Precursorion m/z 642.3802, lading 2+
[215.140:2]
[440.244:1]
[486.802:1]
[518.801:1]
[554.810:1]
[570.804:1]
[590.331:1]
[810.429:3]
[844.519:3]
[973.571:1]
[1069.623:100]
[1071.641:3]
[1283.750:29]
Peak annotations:
844.519 y_6
1069.623 y_8 +PQ
215.140 b_2 +TL
440.244 b_4 +PQ
1283.750 precursor
Rank 1: TLPQK[hydroxyisobutyryl]IQELK
Match confidence: 0.30
Runners-up: TLPQKIQELK[hydroxyisobutyryl], 0.05

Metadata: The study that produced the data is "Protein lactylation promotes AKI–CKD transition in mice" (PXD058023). Sample: Mus musculus. The sample: material: kidney. Protease: trypsin. MS/MS acquired on timsTOF Pro. Multiply charged fragments may be listed at their singly charged m/z, since the data were charge-deconvoluted.